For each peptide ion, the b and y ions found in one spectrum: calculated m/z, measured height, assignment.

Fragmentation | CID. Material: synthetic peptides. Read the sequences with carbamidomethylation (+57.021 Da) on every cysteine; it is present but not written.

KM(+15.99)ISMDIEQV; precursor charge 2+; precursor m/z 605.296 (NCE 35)
246.145 = 0.08 = y(2)
276.138 = 0.01 = b(2)
375.187 = 0.07 = y(3)
389.222 = 0.10 = b(3)
418.206 = 0.02 = b(7)^2
476.254 = 0.07 = b(4)
482.728 = 0.18 = b(8)^2
488.271 = 0.26 = y(4)
546.757 = 1.00 = b(9)^2
722.321 = 0.09 = b(6)
734.339 = 0.02 = y(6)
821.371 = 0.05 = y(7)
835.405 = 0.25 = b(7)
934.455 = 0.02 = y(8)
964.448 = 0.22 = b(8)
1092.506 = 0.04 = b(9)

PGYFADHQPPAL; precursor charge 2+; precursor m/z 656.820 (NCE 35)
300.192 = 0.12 = y(3)
318.145 = 0.06 = b(3)
389.198 = 0.01 = y(7)^2
394.672 = 0.02 = b(7)^2
397.245 = 0.59 = y(4)
458.701 = 0.03 = b(8)^2
465.213 = 0.07 = b(4)
498.251 = 0.11 = y(9)^2
507.227 = 0.15 = b(9)^2
525.303 = 0.19 = y(5)
536.250 = 0.10 = b(5)
555.754 = 0.20 = b(10)^2
579.783 = 0.04 = y(10)^2
591.272 = 1.00 = b(11)^2
608.293 = 0.08 = y(11)^2
651.277 = 0.02 = b(6)
662.362 = 0.02 = y(6)
777.389 = 0.08 = y(7)
788.336 = 0.14 = b(7)
848.426 = 0.12 = y(8)
916.395 = 0.67 = b(8)
995.495 = 0.09 = y(9)
1013.448 = 0.10 = b(9)
1110.500 = 0.02 = b(10)
1158.558 = 0.02 = y(10)
1181.537 = 0.02 = b(11)
1215.579 = 0.04 = y(11)

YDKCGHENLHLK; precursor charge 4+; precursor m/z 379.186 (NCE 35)
130.602 = 0.07 = y(2)^2
147.113 = 0.07 = y(1)
199.132 = 0.05 = y(3)^2
208.799 = 0.01 = y(5)^3
251.813 = 0.02 = y(6)^3
255.674 = 0.02 = y(4)^2
260.197 = 0.11 = y(2)
279.098 = 0.13 = b(2)
297.500 = 0.06 = y(7)^3
312.626 = 0.04 = b(5)^2
316.507 = 0.04 = y(8)^3
335.468 = 0.04 = b(8)^3
369.850 = 0.37 = y(9)^3
373.163 = 0.34 = b(9)^3
397.256 = 0.10 = y(3)
407.193 = 0.30 = b(3)
412.549 = 0.19 = y(10)^3
418.849 = 0.06 = b(10)^3
445.677 = 0.43 = b(7)^2
450.891 = 1.00 = y(11)^3
456.544 = 0.05 = b(11)^3
474.257 = 0.08 = y(8)^2
502.698 = 0.39 = b(8)^2
510.340 = 0.04 = y(4)
554.272 = 0.22 = y(9)^2
559.240 = 0.10 = b(9)^2
618.319 = 0.01 = y(10)^2
624.245 = 0.05 = b(5)
627.770 = 0.06 = b(10)^2
753.425 = 0.02 = y(6)